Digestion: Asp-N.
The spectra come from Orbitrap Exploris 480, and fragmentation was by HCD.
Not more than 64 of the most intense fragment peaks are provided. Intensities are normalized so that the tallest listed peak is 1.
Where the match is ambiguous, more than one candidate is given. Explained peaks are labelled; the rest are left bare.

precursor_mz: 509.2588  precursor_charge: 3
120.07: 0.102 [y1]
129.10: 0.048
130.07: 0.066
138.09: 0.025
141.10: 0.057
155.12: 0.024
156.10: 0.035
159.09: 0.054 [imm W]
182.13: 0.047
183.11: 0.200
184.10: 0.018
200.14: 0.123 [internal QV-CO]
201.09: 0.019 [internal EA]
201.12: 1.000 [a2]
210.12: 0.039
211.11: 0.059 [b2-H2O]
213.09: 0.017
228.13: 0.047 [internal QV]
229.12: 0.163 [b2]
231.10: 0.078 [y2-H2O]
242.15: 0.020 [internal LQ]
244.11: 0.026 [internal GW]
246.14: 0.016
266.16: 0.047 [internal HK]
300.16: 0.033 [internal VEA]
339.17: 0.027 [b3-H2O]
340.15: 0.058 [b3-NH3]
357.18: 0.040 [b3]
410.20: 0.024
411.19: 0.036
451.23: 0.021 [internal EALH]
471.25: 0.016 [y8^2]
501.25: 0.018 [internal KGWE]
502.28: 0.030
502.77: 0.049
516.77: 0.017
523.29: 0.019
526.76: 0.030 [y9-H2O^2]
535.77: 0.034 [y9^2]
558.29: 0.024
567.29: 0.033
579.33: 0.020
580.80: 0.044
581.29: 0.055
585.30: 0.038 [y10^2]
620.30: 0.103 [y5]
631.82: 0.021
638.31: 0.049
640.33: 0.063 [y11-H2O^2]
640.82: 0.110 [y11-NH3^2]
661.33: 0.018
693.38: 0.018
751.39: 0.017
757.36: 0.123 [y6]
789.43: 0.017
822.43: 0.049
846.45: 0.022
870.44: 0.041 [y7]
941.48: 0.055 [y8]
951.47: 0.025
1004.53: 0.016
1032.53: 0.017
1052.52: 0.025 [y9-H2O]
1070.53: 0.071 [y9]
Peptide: DLQVEALHKGWET - 99%
Modified residues: none
Molecular formula: C68H104N18O22
Calculated mass: 1524.7573 Da
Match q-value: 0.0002
Order not shown by the fragments: D1-L2, K9-E12